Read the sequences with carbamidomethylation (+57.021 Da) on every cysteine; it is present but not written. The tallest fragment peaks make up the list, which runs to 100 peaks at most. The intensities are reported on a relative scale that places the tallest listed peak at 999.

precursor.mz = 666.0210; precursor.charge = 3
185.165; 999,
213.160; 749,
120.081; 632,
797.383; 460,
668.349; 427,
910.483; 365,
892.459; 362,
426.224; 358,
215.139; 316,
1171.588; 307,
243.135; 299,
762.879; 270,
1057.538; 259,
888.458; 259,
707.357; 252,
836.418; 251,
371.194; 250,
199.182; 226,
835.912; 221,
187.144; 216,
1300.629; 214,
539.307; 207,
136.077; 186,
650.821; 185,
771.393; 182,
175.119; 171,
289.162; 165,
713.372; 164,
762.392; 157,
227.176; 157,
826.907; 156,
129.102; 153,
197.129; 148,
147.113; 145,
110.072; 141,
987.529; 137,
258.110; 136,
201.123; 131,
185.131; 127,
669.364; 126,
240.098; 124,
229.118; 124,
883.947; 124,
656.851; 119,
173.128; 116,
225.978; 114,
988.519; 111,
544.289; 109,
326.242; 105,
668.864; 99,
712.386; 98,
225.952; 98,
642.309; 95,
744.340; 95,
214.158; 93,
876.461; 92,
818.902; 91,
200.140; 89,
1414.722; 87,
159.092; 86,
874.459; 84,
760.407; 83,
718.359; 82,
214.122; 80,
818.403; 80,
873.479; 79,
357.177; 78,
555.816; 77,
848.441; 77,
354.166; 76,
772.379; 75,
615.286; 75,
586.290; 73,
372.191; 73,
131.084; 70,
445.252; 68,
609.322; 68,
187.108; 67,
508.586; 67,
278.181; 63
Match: VLIEQLENFLEEIHNR
Confidence: 99%
Elemental formula: C89H142N24O28; Theoretical neutral mass: 1995.0425 Da; Precursor mass error: -0.7 ppm; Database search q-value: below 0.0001; Neutral mass: 1995.041 Da
Explained peaks: 110.072 [imm H], 120.081 [imm F], 175.119 [y1], 185.165 [a2], 199.182 [LI-CO internal], 213.160 [b2], 215.139 [IE-CO internal], 227.176 [LI internal], 240.098 [EQ-H2O internal], 243.135 [IE internal], 258.110 [EQ internal], 289.162 [y2], 326.242 [b3], 357.177 [LEN internal], 371.194 [IEQ internal], 426.224 [y3], 539.307 [y4], 586.290 [y9++], 642.309 [y10-NH3++], 650.821 [y10++], 668.349 [y5], 707.357 [y11++], 762.392 [y12-H2O++], 762.879 [y12-NH3++], 771.393 [y12++], 797.383 [y6], 826.907 [y13-H2O++], 835.912 [y13++], 836.418 [y13++ isotope], 883.947 [y14-NH3++], 892.459 [y14++], 910.483 [y7], 1057.538 [y8], 1171.588 [y9], 1300.629 [y10]

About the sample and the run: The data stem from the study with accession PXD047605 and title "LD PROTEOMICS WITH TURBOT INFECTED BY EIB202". The sample was prepared from Scophthalmus maximus. Experimental condition: material: liver lipid droplets; time: 48 hours post-injection; treatment: PBS injection (control). Proteins were proteolysed with trypsin. Measured on Q Exactive HF (HCD).